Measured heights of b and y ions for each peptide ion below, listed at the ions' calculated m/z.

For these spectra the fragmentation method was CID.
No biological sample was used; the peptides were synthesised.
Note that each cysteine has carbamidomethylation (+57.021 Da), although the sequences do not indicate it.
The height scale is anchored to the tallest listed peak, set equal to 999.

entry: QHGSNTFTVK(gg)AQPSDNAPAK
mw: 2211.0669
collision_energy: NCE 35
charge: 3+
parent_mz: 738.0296
masses: [315.203,386.240,400.201,464.230,500.283,607.799,615.310,620.818,625.269,643.318,670.352,702.342,707.347,720.876,755.873,772.337,794.410,799.394,844.934,856.903,873.385,901.955,927.453,945.471,949.443,972.453,973.982,998.490,1033.488,1240.628]
heights: [70,10,40,10,70,30,20,210,30,80,70,30,100,100,60,20,20,999,40,30,10,20,130,20,30,60,150,150,20,20]
label: ["y3","y4","y8++","y9++","y5","b10++","y6","y11++","b6","b11++","y12++","y7","b12++","y13++","b13++","b7","y14++","y8","y15++","b15++","b8","y16++","y9","y17++","b17++","b9","y18++","y10","b19++","y11"]

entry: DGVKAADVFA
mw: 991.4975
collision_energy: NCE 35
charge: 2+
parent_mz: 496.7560
masses: [237.123,272.124,336.192,378.698,400.219,439.243,451.219,452.232,471.256,522.256,542.293,657.320,721.388,756.389,903.457]
heights: [210,20,20,50,10,50,70,999,20,60,60,40,60,769,30]
label: ["y2","b3","y3","b8++","b4","y9++","y4","b9++","b5","y5","b6","b7","y7","b8","b9"]

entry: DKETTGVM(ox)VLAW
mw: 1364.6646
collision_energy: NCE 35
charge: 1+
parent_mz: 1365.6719
masses: [488.287,575.267,632.289,635.322,731.357,734.391,878.392,892.460,977.461,993.507,1090.545,1122.550,1161.582,1250.645]
heights: [20,20,10,10,200,20,90,20,240,30,519,20,999,230]
label: ["y4","b5","b6","y5","b7","y6","b8","y8","b9","y9","b10","y10","b11","y11"]

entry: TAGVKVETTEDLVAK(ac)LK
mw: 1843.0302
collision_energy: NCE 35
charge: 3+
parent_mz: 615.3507
masses: [229.142,230.114,260.197,278.676,300.708,329.182,343.198,357.250,393.721,414.763,430.302,444.245,457.277,479.284,501.340,508.767,529.808,556.345,566.280,580.332,600.408,622.822,672.356,685.388,694.388,707.875,713.492,758.435,786.436,792.928,807.969,828.519,836.480,849.470,871.999,887.483,957.562,1016.526,1131.553,1244.637]
heights: [30,20,80,10,40,50,10,80,10,50,390,30,60,50,999,150,70,60,450,80,959,310,599,110,30,280,130,150,80,260,40,230,450,519,40,90,50,60,130,40]
label: ["b5++","b3","y2","b6++","y5++","b4","b7++","y6++","b8++","y7++","y3","b9++","b5","y8++","y4","b10++","y9++","b6","b11++","y10++","y5","b12++","b13++","b7","y12++","b14++","y6","y13++","b8","b15++","y14++","y7","y15++","b16++","y16++","b9","y8","b10","b11","b12"]

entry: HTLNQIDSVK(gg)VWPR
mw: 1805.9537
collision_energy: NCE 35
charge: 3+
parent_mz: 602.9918
masses: [175.119,229.629,239.114,272.172,297.653,352.198,354.195,400.232,411.709,449.767,455.225,458.251,466.241,493.283,504.759,550.796,557.319,594.299,607.338,625.828,671.367,675.362,707.383,728.389,768.402,784.931,799.457,816.928,822.410,835.455,898.526,909.442,985.558,1008.511,1100.585,1213.669,1250.649]
heights: [30,30,70,599,40,30,70,370,30,170,80,999,70,320,10,140,769,330,10,90,10,90,270,30,200,190,639,90,320,130,60,120,100,460,190,10,10]
label: ["y1","y3++","b2","y2","b5++","b3","b6++","y5++","b7++","y6++","b8++","y3","b4","y7++","b9++","y8++","y4","b5","y9++","b10++","y10++","b11++","b6","y11++","b12++","y12++","y5","b13++","b7","y13++","y6","b8","y7","b9","y8","y9","b10"]

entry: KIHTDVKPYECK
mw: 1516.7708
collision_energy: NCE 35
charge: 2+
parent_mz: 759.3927
masses: [242.186,307.143,379.245,436.186,462.236,480.293,519.750,570.274,595.320,599.249,606.325,638.803,686.340,694.388,695.345,696.302,822.483,824.397,923.466,1038.492,1082.599,1139.540,1211.642,1276.599,1371.673]
heights: [20,180,140,20,60,40,20,40,460,60,60,799,400,440,859,999,420,260,619,240,80,300,260,100,40]
label: ["b2","y2","b3","y3","y7++","b4","y8++","y9++","b5","y4","b10++","y10++","b11++","b6","y11++","y5","b7","y6","y7","y8","b9","y9","b10","y10","b11"]

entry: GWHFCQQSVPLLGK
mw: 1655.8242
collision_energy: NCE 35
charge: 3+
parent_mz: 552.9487
masses: [159.113,204.134,244.108,264.181,313.715,317.218,344.637,381.167,408.666,421.261,430.302,472.695,485.290,516.211,527.355,528.235,565.305,626.424,638.840,670.814,688.266,707.369,713.456,727.356,755.867,816.325,841.514,944.383,1031.415,1130.484]
heights: [10,40,10,90,20,20,10,40,100,70,30,420,30,110,999,300,150,200,50,20,70,30,500,70,10,90,100,30,20,30]
label: ["y3++","y2","b2","y5++","y6++","y3","b5++","b3","b6++","y8++","y4","b7++","y9++","b8++","y5","b4","y10++","y6","y11++","b11++","b5","y12++","y7","b12++","b13++","b6","y8","b7","b8","b9"]

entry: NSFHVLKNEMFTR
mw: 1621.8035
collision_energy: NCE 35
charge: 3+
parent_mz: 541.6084
masses: [175.119,202.082,212.121,243.608,276.167,277.641,342.163,349.151,349.685,399.184,413.732,423.235,463.232,470.754,486.210,519.774,535.275,554.276,569.308,585.278,600.795,637.837,674.329,683.318,698.362,711.372,724.853,754.888,797.361,826.457,925.456,940.500,1038.540,1137.609]
heights: [34,67,11,45,67,45,67,90,34,123,67,427,281,258,146,314,236,505,517,135,191,999,45,292,359,618,67,337,281,123,45,56,22,11]
label: ["y1","b2","y3++","b4++","y2","y4++","y5++","b3","b6++","y6++","b7++","y3","y7++","b8++","b4","y8++","b9++","y4","y9++","b5","b10++","y10++","b11++","y5","b6","y11++","b12++","y12++","y6","b7","y7","b8","y8","y9"]

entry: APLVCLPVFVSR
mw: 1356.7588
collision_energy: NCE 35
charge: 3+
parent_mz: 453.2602
masses: [169.097,175.119,254.648,262.151,304.182,352.708,361.219,381.250,409.250,489.266,508.288,538.800,541.280,595.342,607.356,654.364,704.409,751.417,850.486]
heights: [20,20,350,20,20,310,290,20,70,30,999,20,90,20,70,340,70,40,270]
label: ["b2","y1","y4++","y2","y5++","y6++","y3","b4","y7++","y8++","y4","y9++","b5","y10++","y5","b6","y6","b7","b8"]

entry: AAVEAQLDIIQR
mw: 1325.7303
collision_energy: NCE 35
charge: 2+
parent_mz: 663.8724
masses: [242.150,303.178,371.193,416.262,442.230,443.261,478.780,529.346,543.301,570.288,592.835,628.354,644.373,683.372,757.457,798.399,885.515,911.483,956.552,1024.567,1085.595,1152.626,1184.663]
heights: [80,300,140,809,220,40,30,330,90,280,519,40,999,460,699,280,719,609,579,420,310,220,30]
label: ["b3","y2","b4","y3","b5","y7++","y8++","y4","y9++","b6","y10++","y11++","y5","b7","y6","b8","y7","b9","y8","b10","y9","b11","y10"]

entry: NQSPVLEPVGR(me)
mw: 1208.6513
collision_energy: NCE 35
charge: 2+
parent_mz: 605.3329
masses: [189.135,243.109,246.156,286.164,330.141,345.224,392.240,427.194,440.766,442.277,484.282,526.262,548.311,571.320,639.346,684.404,768.389,783.472,865.441,880.525,964.510,967.557,1021.531]
heights: [40,280,20,20,230,30,20,360,120,410,210,80,100,230,90,130,150,50,20,999,40,559,20]
label: ["y1","b2","y2","y5++","b3","y3","y7++","b4","y8++","y4","y9++","b5","y10++","y5","b6","y6","b7","y7","b8","y8","b9","y9","b10"]

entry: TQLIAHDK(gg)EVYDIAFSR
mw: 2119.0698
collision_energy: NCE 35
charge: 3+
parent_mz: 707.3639
masses: [230.114,262.151,297.174,343.198,409.219,436.219,456.282,480.257,485.753,511.275,527.319,550.275,575.796,593.341,625.330,664.378,671.344,728.857,764.376,779.405,797.386,820.918,832.905,856.436,871.431,889.447,929.970,970.499,973.486,1010.018,1021.543,1099.542,1150.585,1249.654,1412.717,1456.707]
heights: [300,60,10,220,310,20,90,639,30,110,40,20,330,659,969,90,170,50,220,110,170,180,250,310,999,779,60,230,50,10,140,80,40,30,10,10]
label: ["b2","y2","y5++","b3","y3","y7++","b4","y4","y8++","b8++","b5","y9++","b9++","y5","b10++","b6","y10++","y11++","b12++","b7","y12++","b13++","y13++","b14++","y7","y14++","b15++","y8","b16++","y16++","b8","y9","b9","b10","b11","y11"]